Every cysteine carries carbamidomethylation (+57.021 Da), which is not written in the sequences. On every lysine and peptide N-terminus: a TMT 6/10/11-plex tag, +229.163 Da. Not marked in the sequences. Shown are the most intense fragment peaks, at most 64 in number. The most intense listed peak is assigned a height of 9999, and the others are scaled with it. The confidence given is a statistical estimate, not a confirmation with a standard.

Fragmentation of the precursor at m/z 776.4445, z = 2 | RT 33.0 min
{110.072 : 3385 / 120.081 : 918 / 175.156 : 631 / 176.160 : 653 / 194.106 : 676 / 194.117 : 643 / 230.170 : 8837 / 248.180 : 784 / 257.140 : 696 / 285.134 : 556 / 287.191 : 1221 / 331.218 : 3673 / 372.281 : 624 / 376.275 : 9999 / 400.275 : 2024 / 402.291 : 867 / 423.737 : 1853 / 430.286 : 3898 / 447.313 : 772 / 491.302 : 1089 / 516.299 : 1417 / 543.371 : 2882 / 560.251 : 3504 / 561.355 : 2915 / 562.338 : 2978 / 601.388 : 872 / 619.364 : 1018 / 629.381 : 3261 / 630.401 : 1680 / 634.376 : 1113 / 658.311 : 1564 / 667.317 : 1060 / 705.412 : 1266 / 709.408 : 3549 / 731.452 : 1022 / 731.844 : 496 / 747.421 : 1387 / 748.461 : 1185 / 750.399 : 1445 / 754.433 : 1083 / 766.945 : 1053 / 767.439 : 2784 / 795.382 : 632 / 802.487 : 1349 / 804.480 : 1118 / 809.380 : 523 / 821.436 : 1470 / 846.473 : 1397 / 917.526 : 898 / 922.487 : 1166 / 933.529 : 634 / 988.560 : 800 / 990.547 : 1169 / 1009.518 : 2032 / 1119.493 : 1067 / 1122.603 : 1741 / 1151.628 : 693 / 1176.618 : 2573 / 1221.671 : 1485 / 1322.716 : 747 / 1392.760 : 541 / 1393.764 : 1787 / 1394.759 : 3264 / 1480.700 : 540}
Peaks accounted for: {"y1 +K": 376.275, "y2 +D": 491.302, "y3 +Q": 619.364, "y4 +M": 750.399, "y5 +A": 821.436, "y6 +T": 922.487, "y7 +S": 1009.518, "y8 +L": 1122.603, "y9 +V": 1221.671, "b1 +T": 331.218, "b2 +V": 430.286, "b3 +L": 543.371, "b4 +S": 630.401, "b5 +T": 731.452, "b6 +A": 802.487, "b7 +M": 933.529, "b9 +QD": 1176.618, "a2": 402.291, "p-H2O^2": 767.439, "cleaved tag": 230.170}
Top hit: TVLSTAMQDK
Confidence: 0.99
Also possible: none
Mods: only the fixed ones
Molecular formula: C61[13C]8H120N14[15N]2O21S
Explained intensity: 47%
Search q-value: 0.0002
From protein: Chemotaxis protein (DQK91_12130, A0A6P1ZGZ8)
Probable co-eluting peptide: RDMEENDITFHFGEK, 3+, precursor 776.06. Ions: y3 562.338, y4 709.408, b7 1119.493, b10 1480.700

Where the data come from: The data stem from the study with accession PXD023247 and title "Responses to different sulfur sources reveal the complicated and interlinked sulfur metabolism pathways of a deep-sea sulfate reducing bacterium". The biological source of the sample is Oceanidesulfovibrio marinus. Sample details: run type: fraction series; strain: CS1; material: cells. Protein digestion was performed with trypsin. Recorded with HCD fragmentation (instrument: Q Exactive Plus).